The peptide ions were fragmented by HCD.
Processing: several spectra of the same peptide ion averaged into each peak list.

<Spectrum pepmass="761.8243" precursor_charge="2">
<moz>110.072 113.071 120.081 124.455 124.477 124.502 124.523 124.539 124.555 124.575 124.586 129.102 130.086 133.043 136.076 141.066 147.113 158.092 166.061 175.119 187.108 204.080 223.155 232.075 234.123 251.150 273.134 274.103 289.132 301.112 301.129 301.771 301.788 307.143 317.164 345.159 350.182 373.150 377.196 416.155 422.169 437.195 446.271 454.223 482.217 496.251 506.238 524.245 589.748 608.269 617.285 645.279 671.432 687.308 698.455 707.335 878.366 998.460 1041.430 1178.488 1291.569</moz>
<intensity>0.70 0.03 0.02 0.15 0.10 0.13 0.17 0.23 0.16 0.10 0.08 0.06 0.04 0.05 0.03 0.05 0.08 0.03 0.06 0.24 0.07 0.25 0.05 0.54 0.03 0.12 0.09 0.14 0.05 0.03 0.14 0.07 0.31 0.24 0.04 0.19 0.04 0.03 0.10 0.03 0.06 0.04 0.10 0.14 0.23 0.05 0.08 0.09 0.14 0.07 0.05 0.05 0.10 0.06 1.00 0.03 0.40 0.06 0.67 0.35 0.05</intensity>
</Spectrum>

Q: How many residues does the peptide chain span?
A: 13 residues in total.

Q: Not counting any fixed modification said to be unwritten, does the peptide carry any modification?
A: Yes, as follows: carbamidomethylation on C1.

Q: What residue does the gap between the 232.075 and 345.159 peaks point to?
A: The gap amounts to 113.084; the matching residue is leucine or isoleucine (L/I) at residue mass 113.084.

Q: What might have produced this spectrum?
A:
1. C(cam)AIHYDGAEEAMR, 0.99

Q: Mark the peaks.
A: 110.072: immonium H | 133.043: a1 | 136.076: immonium Y | 158.092: y1-NH3 | 175.119: y1 | 204.080: a2 | 223.155: internal IH-CO | 232.075: b2 | 251.150: internal IH | 273.134: internal HY-CO | 289.132: y2-NH3 | 301.129: internal HY | 317.164: a3 | 345.159: b3 | 377.196: y3 | 416.155: internal HYD | 454.223: a4 | 482.217: b4 | 506.238: y4 | 589.748: y10 2+ | 617.285: a5 | 645.279: b5 | 878.366: y8 | 1041.430: y9 | 1178.488: y10 | 1291.569: y11

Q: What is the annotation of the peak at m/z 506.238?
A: m/z 506.238 corresponds to y4, i.e. the last 4 residues (EAMR), charge 1+.